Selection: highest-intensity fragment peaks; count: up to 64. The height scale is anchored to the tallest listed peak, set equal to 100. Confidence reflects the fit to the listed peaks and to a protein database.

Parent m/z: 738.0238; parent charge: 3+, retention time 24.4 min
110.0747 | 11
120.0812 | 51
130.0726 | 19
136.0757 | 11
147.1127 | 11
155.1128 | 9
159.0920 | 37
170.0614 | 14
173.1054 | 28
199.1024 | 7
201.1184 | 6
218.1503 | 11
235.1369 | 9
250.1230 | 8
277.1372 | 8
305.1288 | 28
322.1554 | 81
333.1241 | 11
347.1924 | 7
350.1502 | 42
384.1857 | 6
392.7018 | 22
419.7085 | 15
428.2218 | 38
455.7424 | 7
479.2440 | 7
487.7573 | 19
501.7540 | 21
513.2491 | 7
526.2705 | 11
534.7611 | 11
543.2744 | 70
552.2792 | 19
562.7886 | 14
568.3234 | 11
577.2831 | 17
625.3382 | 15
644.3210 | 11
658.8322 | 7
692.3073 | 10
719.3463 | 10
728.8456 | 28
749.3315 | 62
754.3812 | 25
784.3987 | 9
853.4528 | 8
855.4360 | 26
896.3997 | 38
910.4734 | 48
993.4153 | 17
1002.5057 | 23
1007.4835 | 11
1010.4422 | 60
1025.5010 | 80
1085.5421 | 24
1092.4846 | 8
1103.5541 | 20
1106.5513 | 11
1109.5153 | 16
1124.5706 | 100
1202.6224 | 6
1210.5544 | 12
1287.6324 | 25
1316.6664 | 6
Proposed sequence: (+26)-KLYHSEAFTVNFGDTEEAK (80%)
Neutral mass: 2211.050 Da
Peak assignments:
147.1127  y1
218.1503  y2
347.1924  y3
577.2831  y5
692.3073  y6
749.3315  y7
896.3997  y8
1010.4422  y9
1109.5153  y10
1210.5544  y11
568.3234  b4
784.3987  b6
392.7018  b6^2
855.4360  b7
428.2218  b7^2
1002.5057  b8
501.7540  b8^2
1103.5541  b9
552.2792  b9^2
1202.6224  b10
1316.6664  b11
658.8322  b11^2
993.4153  y9-NH3
1092.4846  y10-NH3
384.1857  b6-NH3^2
419.7085  b7-NH3^2
1085.5421  b9-H2O
543.2744  b9-H2O^2
120.0812  Imm-F
136.0757  Imm-Y

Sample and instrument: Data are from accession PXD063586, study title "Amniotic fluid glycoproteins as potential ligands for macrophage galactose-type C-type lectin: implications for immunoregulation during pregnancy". Sampled organism(s): Homo sapiens. The sample: material: amniotic fluid. Digestion was done with trypsin. The experiment used Orbitrap Exploris 480 as its mass spectrometer.